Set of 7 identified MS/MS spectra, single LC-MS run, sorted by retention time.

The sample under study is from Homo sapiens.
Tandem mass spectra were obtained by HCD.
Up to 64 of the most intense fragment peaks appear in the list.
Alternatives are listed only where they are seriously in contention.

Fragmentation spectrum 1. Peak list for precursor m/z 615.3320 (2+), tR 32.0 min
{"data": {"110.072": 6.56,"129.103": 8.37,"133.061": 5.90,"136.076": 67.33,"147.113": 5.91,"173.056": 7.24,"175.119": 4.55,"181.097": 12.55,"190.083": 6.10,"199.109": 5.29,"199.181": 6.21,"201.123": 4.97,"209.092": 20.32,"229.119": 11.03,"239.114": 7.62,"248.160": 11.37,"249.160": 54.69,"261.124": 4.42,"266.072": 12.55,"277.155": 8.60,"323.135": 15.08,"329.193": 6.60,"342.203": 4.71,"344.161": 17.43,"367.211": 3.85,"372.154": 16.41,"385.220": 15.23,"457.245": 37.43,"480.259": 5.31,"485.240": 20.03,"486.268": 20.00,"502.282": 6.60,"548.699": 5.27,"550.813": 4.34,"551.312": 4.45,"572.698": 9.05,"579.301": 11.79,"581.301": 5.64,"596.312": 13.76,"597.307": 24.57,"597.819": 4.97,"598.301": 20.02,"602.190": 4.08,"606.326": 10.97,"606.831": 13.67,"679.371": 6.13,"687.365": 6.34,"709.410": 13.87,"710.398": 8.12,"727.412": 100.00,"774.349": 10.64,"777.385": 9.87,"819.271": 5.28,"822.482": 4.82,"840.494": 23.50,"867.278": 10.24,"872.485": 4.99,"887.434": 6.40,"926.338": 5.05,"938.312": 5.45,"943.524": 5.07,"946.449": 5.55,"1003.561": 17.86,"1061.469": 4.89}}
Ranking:
1) EPYIIQTHTK | 99%
PTMs: none
Molecular formula: C56H88N14O17
Identified fragments:
* 727.41 = y6
* 136.08 = Imm-Y
* 249.16 = internal YI-28
* 840.49 = y7
* 209.09 = b2-18
* 485.24 = b4-18
* 486.27 = y4
* 1003.56 = y8
* 372.15 = b3-18
* 385.22 = y3
* 596.31 = y5-18
* 606.83 = p-18^2+ isotope
* 248.16 = y2
* 606.33 = p-18^2+
* 277.16 = internal YI
* 129.10 = y1-18
* 239.11 = internal TH
* 502.28 = y8^2+
* 110.07 = Imm-H
* 147.11 = y1
* 480.26 = internal IQTH
* 199.11 = a2
* 822.48 = y7-18
* 551.31 = y9^2+ isotope
* 261.12 = internal PY
* 550.81 = y9^2+
* 367.21 = y3-18

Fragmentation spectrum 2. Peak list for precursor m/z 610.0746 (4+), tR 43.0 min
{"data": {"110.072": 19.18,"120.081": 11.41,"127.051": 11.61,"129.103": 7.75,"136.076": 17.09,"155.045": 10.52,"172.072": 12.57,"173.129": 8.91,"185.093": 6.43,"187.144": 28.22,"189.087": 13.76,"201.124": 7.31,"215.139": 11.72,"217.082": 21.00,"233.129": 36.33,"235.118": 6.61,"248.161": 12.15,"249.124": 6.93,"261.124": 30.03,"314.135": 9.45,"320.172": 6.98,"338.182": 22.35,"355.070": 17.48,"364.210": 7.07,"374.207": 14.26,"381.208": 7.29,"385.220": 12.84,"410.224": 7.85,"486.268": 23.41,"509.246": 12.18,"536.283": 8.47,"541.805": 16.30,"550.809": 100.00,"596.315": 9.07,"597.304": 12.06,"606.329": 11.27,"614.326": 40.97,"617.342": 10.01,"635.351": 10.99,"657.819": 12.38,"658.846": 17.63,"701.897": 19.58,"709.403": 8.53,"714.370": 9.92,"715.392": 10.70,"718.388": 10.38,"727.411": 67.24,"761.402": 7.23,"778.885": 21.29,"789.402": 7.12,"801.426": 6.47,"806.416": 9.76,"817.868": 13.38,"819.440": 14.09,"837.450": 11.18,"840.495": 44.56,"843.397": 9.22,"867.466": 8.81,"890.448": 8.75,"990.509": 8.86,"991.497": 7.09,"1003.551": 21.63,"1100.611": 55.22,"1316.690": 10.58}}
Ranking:
1) GNSLHPTVTTISEPYIIQTHTK | 99%
PTMs: none
Molecular formula: C108H173N29O35
Identified fragments:
* 550.81 = y9^2+
* 727.41 = y6
* 1100.61 = y9
* 840.50 = y7
* 614.33 = y5
* 233.13 = internal PY-28
* 261.12 = internal PY
* 187.14 = internal TI-28
* 486.27 = y4
* 338.18 = internal SLH
* 1003.55 = y8
* 217.08 = internal SE
* 110.07 = Imm-H
* 658.85 = y11^2+
* 136.08 = Imm-Y
* 541.81 = y9-18^2+
* 374.21 = internal PYI
* 189.09 = internal SE-28
* 385.22 = y3
* 172.07 = b2
* 509.25 = b5
* 248.16 = y2
* 597.30 = y5-17
* 215.14 = internal TI
* 606.33 = y10-18^2+
* 715.39 = y12^2+
* 1316.69 = y11
* 155.05 = b2-17
* 806.42 = b8
* 314.14 = internal SEP
* 596.32 = y5-18
* 173.13 = internal SL-28
* 990.51 = b10-18
* 709.40 = y6-18
* 129.10 = y1-18
* 201.12 = internal SL
* 364.21 = y6^2+
* 320.17 = internal SLH-18
* 235.12 = internal HP

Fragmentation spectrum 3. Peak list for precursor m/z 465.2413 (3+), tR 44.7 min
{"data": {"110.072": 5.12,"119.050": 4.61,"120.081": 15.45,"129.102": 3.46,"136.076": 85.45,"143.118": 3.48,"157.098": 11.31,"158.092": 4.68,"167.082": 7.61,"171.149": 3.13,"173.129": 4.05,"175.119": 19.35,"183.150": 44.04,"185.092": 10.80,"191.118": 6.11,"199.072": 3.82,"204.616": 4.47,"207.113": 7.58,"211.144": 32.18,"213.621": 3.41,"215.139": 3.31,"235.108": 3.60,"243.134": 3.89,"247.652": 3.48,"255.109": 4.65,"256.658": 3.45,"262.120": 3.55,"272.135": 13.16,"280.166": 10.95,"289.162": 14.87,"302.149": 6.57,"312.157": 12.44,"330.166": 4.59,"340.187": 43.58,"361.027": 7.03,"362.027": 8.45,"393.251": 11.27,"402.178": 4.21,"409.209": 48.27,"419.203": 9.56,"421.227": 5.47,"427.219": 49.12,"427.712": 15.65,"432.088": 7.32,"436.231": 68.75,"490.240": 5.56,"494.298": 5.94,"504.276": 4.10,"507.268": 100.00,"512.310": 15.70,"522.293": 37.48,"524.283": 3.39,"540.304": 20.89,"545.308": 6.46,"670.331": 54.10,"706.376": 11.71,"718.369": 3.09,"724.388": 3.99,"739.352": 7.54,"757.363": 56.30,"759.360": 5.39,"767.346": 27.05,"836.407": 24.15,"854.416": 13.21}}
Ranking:
1) PIESIPSYAFNR | 99%
PTMs: none
Molecular formula: C64H96N16O19
Identified fragments:
* 507.27 = y4
* 136.08 = Imm-Y
* 436.23 = y3
* 757.36 = y6
* 670.33 = y5
* 427.22 = b4
* 409.21 = b4-18
* 183.15 = a2
* 340.19 = b3
* 522.29 = b5-18
* 211.14 = b2
* 836.41 = y7-18
* 540.30 = b5
* 175.12 = y1
* 512.31 = a5
* 427.71 = y7^2+
* 120.08 = Imm-F
* 289.16 = y2
* 854.42 = y7
* 272.14 = y2-17
* 312.16 = internal IES-18
* 706.38 = b7-18
* 157.10 = internal PS-28
* 185.09 = internal PS
* 419.20 = y3-17
* 167.08 = internal PS-18
* 207.11 = internal YA-28
* 739.35 = y6-18
* 490.24 = y4-17
* 158.09 = y1-17
* 330.17 = internal IES
* 724.39 = b7
* 243.13 = internal IE
* 235.11 = internal YA
* 262.12 = internal FN
* 215.14 = internal IE-28

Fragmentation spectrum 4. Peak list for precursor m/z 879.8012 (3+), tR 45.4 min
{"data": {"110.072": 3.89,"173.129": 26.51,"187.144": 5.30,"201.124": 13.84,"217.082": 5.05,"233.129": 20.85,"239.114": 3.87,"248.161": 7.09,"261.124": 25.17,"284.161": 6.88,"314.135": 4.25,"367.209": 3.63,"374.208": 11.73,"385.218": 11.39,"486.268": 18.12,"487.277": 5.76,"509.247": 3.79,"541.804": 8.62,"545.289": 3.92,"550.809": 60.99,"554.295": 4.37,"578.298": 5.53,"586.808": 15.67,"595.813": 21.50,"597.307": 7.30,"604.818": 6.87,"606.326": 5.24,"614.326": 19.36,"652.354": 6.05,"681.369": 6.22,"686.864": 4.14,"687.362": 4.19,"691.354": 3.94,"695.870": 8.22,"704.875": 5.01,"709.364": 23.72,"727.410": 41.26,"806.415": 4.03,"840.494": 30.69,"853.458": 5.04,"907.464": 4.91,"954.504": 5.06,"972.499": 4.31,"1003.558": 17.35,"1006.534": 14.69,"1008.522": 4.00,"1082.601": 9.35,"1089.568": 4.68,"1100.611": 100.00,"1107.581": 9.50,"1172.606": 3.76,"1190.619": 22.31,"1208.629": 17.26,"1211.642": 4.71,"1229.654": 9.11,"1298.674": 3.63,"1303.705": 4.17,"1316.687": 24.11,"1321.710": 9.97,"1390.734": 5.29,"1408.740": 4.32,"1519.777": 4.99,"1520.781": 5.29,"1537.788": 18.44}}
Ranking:
1) SLGNSLHPTVTTISEPYIIQTHTK | 99%
PTMs: none
Molecular formula: C117H189N31O38
Identified fragments:
* 1100.61 = y9
* 550.81 = y9^2+
* 727.41 = y6
* 840.49 = y7
* 173.13 = a2
* 261.12 = internal PY
* 1316.69 = y11
* 709.36 = b7
* 595.81 = b12-18^2+
* 233.13 = internal PY-28
* 614.33 = y5
* 1537.79 = b15
* 486.27 = y4
* 1003.56 = y8
* 1208.63 = b12
* 1006.53 = b10
* 201.12 = b2
* 374.21 = internal PYI
* 385.22 = y3
* 1321.71 = b13
* 1107.58 = b11
* 1082.60 = y9-18
* 1229.65 = y10
* 541.80 = y9-18^2+
* 695.87 = b14-18^2+
* 248.16 = y2
* 604.82 = b12^2+
* 681.37 = a7
* 652.35 = b13-18^2+
* 1390.73 = b14-18
* 1520.78 = b15-18 isotope
* 606.33 = y10-18^2+
* 217.08 = internal SE
* 704.88 = b14^2+
* 1519.78 = b15-18
* 907.46 = b9
* 1211.64 = y10-18
* 1089.57 = b11-18
* 554.30 = b11^2+
* 1408.74 = b14
* 314.14 = internal SEP
* 1303.71 = b13-18
* 806.42 = b8
* 691.35 = b7-18
* 545.29 = b11-18^2+
* 110.07 = Imm-H
* 239.11 = internal TH
* 367.21 = y3-18
* 1298.67 = y11-18

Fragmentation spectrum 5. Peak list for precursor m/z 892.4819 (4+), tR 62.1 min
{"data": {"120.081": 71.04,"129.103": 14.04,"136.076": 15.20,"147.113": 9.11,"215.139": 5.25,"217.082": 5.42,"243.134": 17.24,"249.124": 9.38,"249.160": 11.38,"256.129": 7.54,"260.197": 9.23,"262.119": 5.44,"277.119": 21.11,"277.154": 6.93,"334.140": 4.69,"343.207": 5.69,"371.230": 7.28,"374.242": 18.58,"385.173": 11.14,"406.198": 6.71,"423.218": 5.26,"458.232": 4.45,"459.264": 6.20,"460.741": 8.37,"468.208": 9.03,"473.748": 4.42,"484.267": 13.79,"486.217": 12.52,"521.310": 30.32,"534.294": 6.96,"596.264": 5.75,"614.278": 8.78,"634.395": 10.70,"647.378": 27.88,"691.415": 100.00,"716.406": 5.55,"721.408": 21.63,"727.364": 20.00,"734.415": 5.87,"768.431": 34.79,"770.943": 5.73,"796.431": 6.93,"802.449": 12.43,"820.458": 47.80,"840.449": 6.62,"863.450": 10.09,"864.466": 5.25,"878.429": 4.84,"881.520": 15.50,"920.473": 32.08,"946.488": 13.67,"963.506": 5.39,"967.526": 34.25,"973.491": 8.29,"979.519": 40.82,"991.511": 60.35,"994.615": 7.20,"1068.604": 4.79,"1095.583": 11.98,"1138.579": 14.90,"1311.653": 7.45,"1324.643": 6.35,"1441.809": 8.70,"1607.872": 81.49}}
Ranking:
1) RVPSLMRLDLGELKKLEYISEGAFEGLFNLK isolated at M+1 | 90%
PTMs: none
Molecular formula: C163H265N41O46S
Identified fragments:
* 691.42 = y6
* 120.08 = Imm-F
* 820.46 = y7
* 979.52 = y17^2+
* 967.53 = y8
* 521.31 = y4
* 277.12 = internal FE
* 374.24 = y3
* 243.13 = internal EL
* 136.08 = Imm-Y
* 129.10 = y1-18
* 484.27 = y8^2+
* 802.45 = y7-18
* 1095.58 = y10
* 249.16 = internal YI-28
* 634.40 = y5
* 249.12 = internal FE-28
* 260.20 = y2
* 147.11 = y1
* 1311.65 = y12
* 371.23 = internal ELK
* 534.29 = internal KLEY
* 277.15 = internal YI
* 406.20 = internal LEY
* 262.12 = internal FN
* 217.08 = internal SE
* 215.14 = internal EL-28
* 1068.60 = b9
* 334.14 = internal FEG

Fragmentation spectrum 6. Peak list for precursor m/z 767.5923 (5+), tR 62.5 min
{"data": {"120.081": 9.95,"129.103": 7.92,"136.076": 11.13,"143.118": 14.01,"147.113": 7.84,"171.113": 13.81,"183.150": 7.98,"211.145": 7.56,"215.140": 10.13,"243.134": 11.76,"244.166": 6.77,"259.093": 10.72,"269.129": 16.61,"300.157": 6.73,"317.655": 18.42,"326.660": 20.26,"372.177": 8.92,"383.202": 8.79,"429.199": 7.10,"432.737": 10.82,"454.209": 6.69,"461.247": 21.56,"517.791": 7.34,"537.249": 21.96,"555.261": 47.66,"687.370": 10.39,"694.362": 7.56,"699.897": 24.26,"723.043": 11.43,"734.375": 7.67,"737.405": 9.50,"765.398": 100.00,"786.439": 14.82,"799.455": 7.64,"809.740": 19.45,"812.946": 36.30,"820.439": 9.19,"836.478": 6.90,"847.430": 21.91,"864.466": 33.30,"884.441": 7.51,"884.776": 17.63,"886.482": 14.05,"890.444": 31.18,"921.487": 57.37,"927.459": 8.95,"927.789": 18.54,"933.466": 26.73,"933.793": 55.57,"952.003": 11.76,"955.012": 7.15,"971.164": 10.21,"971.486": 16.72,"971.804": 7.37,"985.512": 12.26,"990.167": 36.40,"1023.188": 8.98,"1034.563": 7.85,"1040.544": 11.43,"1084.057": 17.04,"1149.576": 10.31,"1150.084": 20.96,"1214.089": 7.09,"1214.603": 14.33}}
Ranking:
1) MPNLTPLVGLEELEMSGNHFPEIRPGSFHGLSSLK | 90%
PTMs: none
Molecular formula: C171H269N45O51S2
Identified fragments:
* 933.79 = y25^3+ isotope
* 990.17 = y27^3+
* 812.95 = y15^2+
* 890.44 = y24^3+
* 933.47 = y25^3+
* 699.90 = y13^2+
* 847.43 = y23^3+
* 1150.08 = y21^2+ isotope
* 809.74 = y22^3+
* 1084.06 = y20^2+
* 886.48 = y16^2+
* 723.04 = y20^3+
* 1040.54 = y19^2+
* 1149.58 = y21^2+
* 971.16 = y26^3+
* 120.08 = Imm-F
* 1023.19 = y28^3+
* 372.18 = internal LEE
* 129.10 = y1-18
* 147.11 = y1
* 955.01 = y17^2+
* 429.20 = internal GLEE
* 1214.09 = y22^2+
* 300.16 = internal GLE

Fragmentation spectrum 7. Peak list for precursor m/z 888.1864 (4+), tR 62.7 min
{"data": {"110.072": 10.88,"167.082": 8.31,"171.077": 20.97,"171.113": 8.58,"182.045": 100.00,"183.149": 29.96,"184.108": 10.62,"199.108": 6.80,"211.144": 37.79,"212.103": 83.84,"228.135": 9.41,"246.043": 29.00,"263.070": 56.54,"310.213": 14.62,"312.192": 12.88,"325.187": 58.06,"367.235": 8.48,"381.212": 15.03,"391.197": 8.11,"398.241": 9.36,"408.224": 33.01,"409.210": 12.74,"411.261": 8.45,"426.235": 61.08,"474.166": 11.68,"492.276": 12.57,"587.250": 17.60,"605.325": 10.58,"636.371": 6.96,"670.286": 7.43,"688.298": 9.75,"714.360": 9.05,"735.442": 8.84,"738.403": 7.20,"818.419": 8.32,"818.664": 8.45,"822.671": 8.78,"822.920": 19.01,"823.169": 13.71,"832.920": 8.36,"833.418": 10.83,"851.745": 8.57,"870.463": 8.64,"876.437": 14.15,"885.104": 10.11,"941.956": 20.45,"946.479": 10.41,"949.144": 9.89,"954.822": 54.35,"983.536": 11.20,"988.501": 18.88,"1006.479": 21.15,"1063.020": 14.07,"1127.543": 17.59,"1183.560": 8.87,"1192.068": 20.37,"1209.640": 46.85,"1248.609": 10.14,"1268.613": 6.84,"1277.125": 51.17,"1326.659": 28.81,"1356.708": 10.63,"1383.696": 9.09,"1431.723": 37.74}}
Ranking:
1) DM[Oxidation]PNLTPLVGLEELEMSGNHFPEIRPGSFHGL | 99%
PTMs: oxidation on M2
Molecular formula: C157H241N41O49S2
Identified fragments:
* 212.10 = internal PN
* 426.24 = internal PNLT
* 325.19 = internal PNL
* 263.07 = b2
* 954.82 = y26^3+
* 1277.13 = y23^2+
* 1209.64 = y11
* 211.14 = internal PL
* 1431.72 = y26^2+
* 183.15 = internal PL-28
* 1326.66 = y24^2+
* 1006.48 = y18^2+
* 941.96 = y17^2+
* 1192.07 = y21^2+
* 822.92 = y30^4+ isotope
* 988.50 = y27^3+
* 587.25 = b5
* 1127.54 = y20^2+
* 310.21 = internal PLV
* 876.44 = y16^2+
* 1063.02 = y19^2+
* 823.17 = y30^4+ 2nd isotope
* 312.19 = internal LTP
* 492.28 = y9^2+
* 474.17 = b4
* 983.54 = y9
* 110.07 = Imm-H
* 833.42 = y15^2+ isotope
* 1356.71 = y12
* 184.11 = internal PN-28
* 605.33 = y11^2+
* 1248.61 = y22^2+
* 688.30 = b6
* 228.14 = internal NL
* 714.36 = y7
* 1183.56 = y21-17^2+
* 822.67 = y30^4+
* 870.46 = y8
* 171.11 = y2-18
* 851.75 = y23^3+
* 367.24 = internal PLVG
* 411.26 = internal TPLV
* 832.92 = y15^2+
* 670.29 = b6-18
* 636.37 = internal PNLTPL
* 1268.61 = y23-17^2+
* 199.11 = internal TP